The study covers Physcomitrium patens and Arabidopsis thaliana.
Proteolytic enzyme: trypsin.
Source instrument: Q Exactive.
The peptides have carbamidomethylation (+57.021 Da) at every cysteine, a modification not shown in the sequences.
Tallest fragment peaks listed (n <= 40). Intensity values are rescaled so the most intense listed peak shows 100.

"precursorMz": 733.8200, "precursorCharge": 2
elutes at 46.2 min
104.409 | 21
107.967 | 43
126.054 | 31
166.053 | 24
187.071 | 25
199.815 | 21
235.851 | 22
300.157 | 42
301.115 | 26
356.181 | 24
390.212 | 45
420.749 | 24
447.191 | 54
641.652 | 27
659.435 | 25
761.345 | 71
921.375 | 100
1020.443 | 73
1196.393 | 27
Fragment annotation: 390.212: y4; 761.345: y9; 921.375: y10; 1020.443: y11; 187.071: b2; 300.157: b3; 447.191: b4
Putative peptide: GEIM[Oxidation]VCGGAAN[Deamidated]GASR (90%)
PTMs: oxidation on M4 and deamidation on N11
Formula: C56H95N19O23S2
Precursor mass error: -2.4 ppm
Share of listed intensity explained: 56%
Backbone bonds with an ion: 6 of 14
Measured neutral mass: 1465.625 Da